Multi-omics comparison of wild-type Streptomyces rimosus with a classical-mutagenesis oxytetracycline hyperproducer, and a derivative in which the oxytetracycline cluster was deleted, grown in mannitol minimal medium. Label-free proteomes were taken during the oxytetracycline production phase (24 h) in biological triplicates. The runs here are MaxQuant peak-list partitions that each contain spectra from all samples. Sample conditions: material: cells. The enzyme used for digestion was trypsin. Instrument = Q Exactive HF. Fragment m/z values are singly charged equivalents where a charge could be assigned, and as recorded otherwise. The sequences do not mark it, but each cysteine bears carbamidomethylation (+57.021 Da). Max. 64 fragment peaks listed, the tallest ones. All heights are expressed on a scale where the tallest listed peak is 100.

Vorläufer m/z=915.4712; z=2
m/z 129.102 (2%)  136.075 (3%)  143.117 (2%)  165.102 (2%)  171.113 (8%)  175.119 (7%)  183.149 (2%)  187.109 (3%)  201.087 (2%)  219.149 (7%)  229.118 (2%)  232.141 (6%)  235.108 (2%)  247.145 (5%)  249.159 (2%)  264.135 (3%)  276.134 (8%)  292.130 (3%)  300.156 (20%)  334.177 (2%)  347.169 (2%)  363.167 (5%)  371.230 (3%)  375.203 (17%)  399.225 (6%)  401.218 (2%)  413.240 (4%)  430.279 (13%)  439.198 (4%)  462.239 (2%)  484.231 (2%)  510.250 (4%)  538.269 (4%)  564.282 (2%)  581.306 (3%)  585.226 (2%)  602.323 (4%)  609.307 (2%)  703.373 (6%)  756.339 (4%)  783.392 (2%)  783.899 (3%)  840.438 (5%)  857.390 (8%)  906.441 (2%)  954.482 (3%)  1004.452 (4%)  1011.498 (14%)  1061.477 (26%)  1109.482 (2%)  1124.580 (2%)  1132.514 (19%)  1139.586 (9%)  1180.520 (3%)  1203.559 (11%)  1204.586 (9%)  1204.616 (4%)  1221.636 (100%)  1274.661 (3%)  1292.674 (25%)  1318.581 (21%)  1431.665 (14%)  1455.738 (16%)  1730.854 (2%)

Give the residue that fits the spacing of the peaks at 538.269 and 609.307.
Between the peaks lies a gap of 71.038, matching alanine (A), for which the residue mass is 71.037.

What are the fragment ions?
175.119: y1; 430.279: y4; 602.323: y6; 703.373: y7; 840.438: y8; 954.482: y9; 1011.498: y10; 1124.580: y11; 1221.636: y12; 1292.674: y13; 1455.738: y14; 1730.854: y16; 247.145: b2; 375.203: b3; 538.269: b4; 609.307: b5; 564.282: b10^2; 1204.616: y12-17; 1274.661: y13-18; 783.392: y15-18^2; 783.899: y15-17^2; 219.149: a2; 581.306: a5; 143.117: internal IG-28; 171.113: internal IG; 235.108: internal YA; 264.135: internal QY-28; 276.134: internal FQ; 292.130: internal QY; 363.167: internal QYA; 439.198: internal FQY; 136.075: imm. Y

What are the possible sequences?
VFQYAPIGNHTGDAALR [near certain]

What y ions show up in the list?
y1, y4, y6, y7, y8, y9, y10, y11, y12, y13, y14 and y16.

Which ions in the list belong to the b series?
b2, b3, b4, b5 and b10.